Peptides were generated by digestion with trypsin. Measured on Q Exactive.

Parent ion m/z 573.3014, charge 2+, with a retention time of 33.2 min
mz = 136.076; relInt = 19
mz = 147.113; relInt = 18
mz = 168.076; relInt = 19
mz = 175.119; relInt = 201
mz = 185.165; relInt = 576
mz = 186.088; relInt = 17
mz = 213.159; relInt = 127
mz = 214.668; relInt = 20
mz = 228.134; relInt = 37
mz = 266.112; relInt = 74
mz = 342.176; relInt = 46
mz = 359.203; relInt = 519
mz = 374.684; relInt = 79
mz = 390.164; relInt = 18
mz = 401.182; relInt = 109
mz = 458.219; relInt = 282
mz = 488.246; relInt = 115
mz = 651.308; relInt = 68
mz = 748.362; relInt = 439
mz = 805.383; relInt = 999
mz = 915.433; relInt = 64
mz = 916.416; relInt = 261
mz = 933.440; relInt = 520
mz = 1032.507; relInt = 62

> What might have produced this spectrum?
IVQGPYEPSR [99%]

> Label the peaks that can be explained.
805.383 -> y7 | 185.165 -> a2 | 933.440 -> y8 | 359.203 -> y3 | 748.362 -> y6 | 458.219 -> y8-H2O^2 | 916.416 -> y8-NH3 | 175.119 -> y1 | 213.159 -> b2 | 488.246 -> y4 | 374.684 -> y6^2 | 651.308 -> y5 | 915.433 -> y8-H2O | 1032.507 -> y9 | 342.176 -> y3-NH3 | 228.134 -> internal VQ | 136.076 -> Imm-Y | 390.164 -> internal PYE | 186.088 -> internal QG

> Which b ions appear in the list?
b2.